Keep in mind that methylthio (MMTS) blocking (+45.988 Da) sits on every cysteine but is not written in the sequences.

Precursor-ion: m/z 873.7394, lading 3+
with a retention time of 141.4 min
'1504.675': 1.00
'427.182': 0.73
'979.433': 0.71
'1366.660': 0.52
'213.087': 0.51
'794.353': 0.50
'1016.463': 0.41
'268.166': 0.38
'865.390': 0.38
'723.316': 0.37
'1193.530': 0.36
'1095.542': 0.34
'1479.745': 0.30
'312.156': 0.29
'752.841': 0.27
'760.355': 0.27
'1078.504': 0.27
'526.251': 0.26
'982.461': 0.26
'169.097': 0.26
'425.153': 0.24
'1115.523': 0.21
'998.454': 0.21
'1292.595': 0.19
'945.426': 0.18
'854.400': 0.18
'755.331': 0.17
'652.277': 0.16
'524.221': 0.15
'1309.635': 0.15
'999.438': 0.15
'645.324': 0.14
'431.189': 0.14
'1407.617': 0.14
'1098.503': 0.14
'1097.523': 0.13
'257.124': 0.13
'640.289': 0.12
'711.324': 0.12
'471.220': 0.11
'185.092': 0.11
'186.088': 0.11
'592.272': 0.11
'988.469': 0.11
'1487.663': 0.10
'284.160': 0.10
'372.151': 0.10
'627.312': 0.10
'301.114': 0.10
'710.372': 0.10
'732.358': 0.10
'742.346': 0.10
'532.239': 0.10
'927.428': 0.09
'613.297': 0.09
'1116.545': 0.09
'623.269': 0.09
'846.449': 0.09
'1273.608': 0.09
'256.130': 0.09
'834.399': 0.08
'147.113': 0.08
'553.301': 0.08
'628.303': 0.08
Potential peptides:
  TSNQTLDGQAVPDVDVNAAAQVCEK: almost certain, 99%
Chemical formula: C106H175N31O42S2; Calculated monoisotopic mass: 2618.1952 Da; Precursor mass error: +0.4 ppm; Explained intensity: 71%; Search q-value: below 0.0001; From protein: Telomere-associated protein RIF1 (Rif1, J7I1C3); Protein's organism: Mus musculus; Observed mass: 2618.196 Da; Residues the ladder does not order: T1-Q4, D7-Q9, C23-E24
What each peak is:
y1 147.113
y3 425.153
y4 524.221
y5 652.277
y6 723.316
y7 794.353
y8 865.390
y9 979.433
y10 1078.504
y11 1193.530
y12 1292.595
y13 1407.617
y14 1504.675
y14 2+ 752.841
b4 431.189
b5 532.239
b6 645.324
b9 945.426
b10 1016.463
b11 1115.523
y14-NH3 1487.663
b6-H2O 627.312
b10-H2O 998.454
b10-NH3 999.438
b11-H2O 1097.523
b11-NH3 1098.503
a10 988.469
internal PD-CO 185.092
internal GQ 186.088
internal PD 213.087
internal GQA 257.124
internal AVP 268.166
internal DGQ 301.114
internal VPD 312.156
internal DGQA 372.151
internal PDVD 427.182
internal PDVDV 526.251
internal PDVDVN 640.289

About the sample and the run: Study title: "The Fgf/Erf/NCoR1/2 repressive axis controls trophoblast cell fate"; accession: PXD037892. The sample analysed here came from Mus musculus. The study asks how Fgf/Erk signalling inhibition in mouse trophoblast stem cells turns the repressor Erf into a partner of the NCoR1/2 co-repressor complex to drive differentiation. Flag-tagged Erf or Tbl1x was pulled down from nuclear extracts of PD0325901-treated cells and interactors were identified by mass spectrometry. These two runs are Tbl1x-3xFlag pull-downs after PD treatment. Conditions of this sample: strain: TSGFP trophoblast stem cell line; material: trophoblast stem cells; genotype: Tbl1x-3xFlag overexpression; treatment: PD0325901; dose: 3 µM; extract: anti-FLAG co-immunoprecipitation of nuclear extract, on-bead digest; method: Orbitrap Fusion Lumos. Peptides were generated by digestion with trypsin. Fragment ions were generated by HCD.